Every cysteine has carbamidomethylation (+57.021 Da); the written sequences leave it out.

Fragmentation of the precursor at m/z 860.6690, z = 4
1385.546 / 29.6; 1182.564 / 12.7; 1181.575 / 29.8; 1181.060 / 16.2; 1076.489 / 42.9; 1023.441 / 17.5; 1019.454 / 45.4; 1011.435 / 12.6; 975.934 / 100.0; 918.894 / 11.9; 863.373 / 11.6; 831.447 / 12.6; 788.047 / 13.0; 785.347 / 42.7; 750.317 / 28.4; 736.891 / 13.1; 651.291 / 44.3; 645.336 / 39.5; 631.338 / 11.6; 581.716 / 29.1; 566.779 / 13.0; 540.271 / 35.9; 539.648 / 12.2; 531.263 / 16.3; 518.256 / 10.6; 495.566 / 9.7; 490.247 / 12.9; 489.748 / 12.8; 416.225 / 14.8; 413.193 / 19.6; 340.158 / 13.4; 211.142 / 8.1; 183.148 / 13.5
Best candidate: VSIHSLGHM[Oxidation]TPILSPQNLLSCDTHHQQGCR [probable, 90%]
Formula: C143H231N47O46S3 | Monoisotopic mass: 3438.6343 Da | Error: +3.6 ppm | Matched intensity: 58% | Protein: Tubulointerstitial nephritis antigen-like (Tinagl1, Q99JR5) | Neutral mass: 3438.647 Da
Identified fragments: 183.148: int(PI-CO), 211.142: int(PI), 416.225: b8++, 489.748: b9++, 490.247: b9++ M+1, 531.263: b10-H2O++, 540.271: b10++, 645.336: b12++, 785.347: y6, 831.447: b8, 863.373: y14++, 918.894: y15-NH3++, 975.934: y16++, 1019.454: y17++, 1023.441: y8, 1181.060: y20++, 1385.546: y11

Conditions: Material from Mus musculus was analysed. Conditions of this sample: strain: conditionally immortalized mouse podocyte line; material: differentiated podocytes (cultured cells); treatment: dasatinib; dose: 2 µM; time: 1 h treatment; extract: phosphotyrosine immunoprecipitation, in-gel trypsin digest. Digestion protease: trypsin. Acquisition was done on Q Exactive.